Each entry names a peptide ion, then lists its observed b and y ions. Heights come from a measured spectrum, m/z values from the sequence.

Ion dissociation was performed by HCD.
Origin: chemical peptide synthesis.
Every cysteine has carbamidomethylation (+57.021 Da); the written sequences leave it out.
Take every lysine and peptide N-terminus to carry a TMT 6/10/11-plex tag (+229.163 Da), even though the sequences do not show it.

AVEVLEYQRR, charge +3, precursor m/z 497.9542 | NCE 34
166.114 | 2.0 "y2²⁺",
175.119 | 44.0 "y1",
230.143 | 3.0 "y3²⁺",
301.207 | 9.0 "b1",
311.675 | 79.0 "y4²⁺",
331.220 | 3.0 "y2",
376.196 | 7.0 "y5²⁺",
400.276 | 21.0 "b2",
432.738 | 7.0 "y6²⁺",
459.279 | 5.0 "y3",
482.272 | 58.0 "y7²⁺",
529.318 | 100.0 "b3",
546.793 | 5.0 "y8²⁺",
596.328 | 12.0 "y9²⁺",
622.342 | 9.0 "y4",
628.387 | 81.0 "b4",
659.372 | 32.0 "b9²⁺",
741.471 | 20.0 "b5",
751.385 | 6.0 "y5",
864.469 | 2.0 "y6",
870.513 | 21.0 "b6",
1033.577 | 2.0 "b7"

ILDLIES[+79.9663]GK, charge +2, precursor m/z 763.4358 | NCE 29
343.254 | 45.0 "b1",
376.276 | 13.0 "y1",
433.297 | 74.0 "y2",
456.338 | 28.0 "b2",
571.365 | 100.0 "b3",
600.296 | 9.0 "y3",
684.449 | 27.0 "b4",
729.338 | 8.0 "y4",
797.533 | 29.0 "b5",
926.576 | 17.0 "b6",
955.506 | 21.0 "y6"

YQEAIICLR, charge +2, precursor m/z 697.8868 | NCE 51
175.119 | 59.0 "y1",
288.203 | 11.0 "y2",
393.234 | 42.0 "b1",
448.234 | 6.0 "y3",
521.292 | 49.0 "b2",
561.318 | 4.0 "y4",
650.335 | 100.0 "b3",
674.402 | 1.0 "y5",
721.372 | 56.0 "b4",
745.439 | 4.0 "y6",
834.456 | 7.0 "b5",
874.482 | 1.0 "y7"

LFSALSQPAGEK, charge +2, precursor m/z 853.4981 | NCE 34
343.254 | 42.0 "b1",
376.276 | 31.0 "y1",
490.323 | 27.0 "b2",
505.318 | 6.0 "y2",
562.340 | 21.0 "y3",
577.355 | 23.0 "b3",
633.377 | 6.0 "y4",
648.392 | 34.0 "b4",
730.430 | 100.0 "y5",
761.476 | 34.0 "b5",
848.508 | 24.0 "b6",
858.488 | 10.0 "y6",
945.520 | 27.0 "y7",
976.567 | 30.0 "b7",
1058.604 | 12.0 "y8",
1129.641 | 7.0 "y9",
1144.656 | 4.0 "b9",
1201.678 | 2.0 "b10",
1216.673 | 11.0 "y10",
1330.720 | 5.0 "b11",
1363.742 | 11.0 "y11"

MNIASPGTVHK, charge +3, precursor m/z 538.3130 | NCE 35
257.171 | 79.0 "y2²⁺",
306.705 | 12.0 "y3²⁺",
357.229 | 7.0 "y4²⁺",
361.211 | 6.0 "b1",
376.276 | 71.0 "y1",
385.740 | 4.0 "y5²⁺",
434.266 | 28.0 "y6²⁺",
475.254 | 31.0 "b2",
477.782 | 5.0 "y7²⁺",
513.335 | 100.0 "y2",
588.338 | 43.0 "b3",
612.403 | 19.0 "y3",
619.332 | 3.0 "b10²⁺",
659.375 | 54.0 "b4",
713.451 | 6.0 "y4",
746.407 | 77.0 "b5",
770.472 | 14.0 "y5",
867.525 | 18.0 "y6",
900.481 | 14.0 "b7",
954.557 | 5.0 "y7",
1001.529 | 18.0 "b8",
1025.594 | 3.0 "y8",
1100.597 | 6.0 "b9"

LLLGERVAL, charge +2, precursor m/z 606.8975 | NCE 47
132.102 | 18.0 "y1",
203.139 | 15.0 "y2",
343.254 | 100.0 "b1",
456.338 | 79.0 "b2",
458.309 | 18.0 "y4",
505.832 | 3.0 "b7²⁺",
541.350 | 2.0 "b8²⁺",
569.422 | 37.0 "b3",
587.351 | 3.0 "y5",
626.444 | 33.0 "b4",
644.373 | 16.0 "y6",
755.486 | 21.0 "b5",
757.457 | 21.0 "y7",
870.541 | 16.0 "y8"

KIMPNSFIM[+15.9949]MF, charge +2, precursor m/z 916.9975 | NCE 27
166.086 | 1.0 "y1",
297.127 | 4.0 "y2",
444.162 | 15.0 "y3",
521.828 | 2.0 "b5²⁺",
557.246 | 3.0 "y4",
565.344 | 6.0 "b6²⁺",
587.428 | 4.0 "b1",
638.878 | 30.0 "b7²⁺",
695.420 | 58.0 "b8²⁺",
700.512 | 5.0 "b2",
768.938 | 100.0 "b9²⁺",
831.553 | 15.0 "b3",
834.458 | 33.0 "b10²⁺",
1002.442 | 5.0 "y8",
1042.648 | 3.0 "b5",
1129.680 | 3.0 "b6",
1133.483 | 1.0 "y9",
1276.749 | 9.0 "b7",
1389.833 | 11.0 "b8"